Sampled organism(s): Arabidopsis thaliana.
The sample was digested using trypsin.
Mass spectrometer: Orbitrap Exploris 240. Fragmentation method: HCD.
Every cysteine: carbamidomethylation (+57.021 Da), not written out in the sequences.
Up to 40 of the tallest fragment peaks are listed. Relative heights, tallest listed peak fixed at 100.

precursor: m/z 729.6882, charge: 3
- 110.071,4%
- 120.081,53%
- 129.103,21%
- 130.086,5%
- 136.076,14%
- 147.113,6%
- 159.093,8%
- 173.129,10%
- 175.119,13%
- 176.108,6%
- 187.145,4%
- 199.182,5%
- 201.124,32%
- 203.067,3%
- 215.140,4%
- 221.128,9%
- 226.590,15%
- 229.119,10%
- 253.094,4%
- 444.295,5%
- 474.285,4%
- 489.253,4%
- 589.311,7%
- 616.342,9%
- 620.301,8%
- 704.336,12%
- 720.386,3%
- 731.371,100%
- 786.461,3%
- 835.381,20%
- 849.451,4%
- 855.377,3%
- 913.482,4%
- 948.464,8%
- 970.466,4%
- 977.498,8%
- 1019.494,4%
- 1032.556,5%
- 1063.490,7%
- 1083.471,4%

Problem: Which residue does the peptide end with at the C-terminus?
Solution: That is arginine (R).

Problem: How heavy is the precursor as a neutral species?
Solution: 2186.043 Da, calculated as (m/z − 1.00728) × 3.

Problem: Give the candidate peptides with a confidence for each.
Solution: FTKDEKDLFDIMDDWLR
P(correct): 0.99

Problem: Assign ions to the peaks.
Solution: 175.119 y1 +R, 474.285 y3 +WL, 589.311 y4 +D, 704.336 y5 +D, 835.381 y6 +M, 948.464 y7 +I, 1063.490 y8 +D, 977.498 b8, 489.253 b8++, 620.301 b10++ +FD, 731.371 b6-H2O, 221.128 a2, 201.124 internal DL-CO, 229.119 internal DL, 120.081 Imm-F, 159.093 Imm-W

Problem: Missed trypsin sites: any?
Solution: The number of missed sites is 2: after K3 and K6.

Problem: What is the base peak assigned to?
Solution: m/z 731.371 = b6-H2O; the first 6 residues (FTKDEK), charge 1+ after loss of water.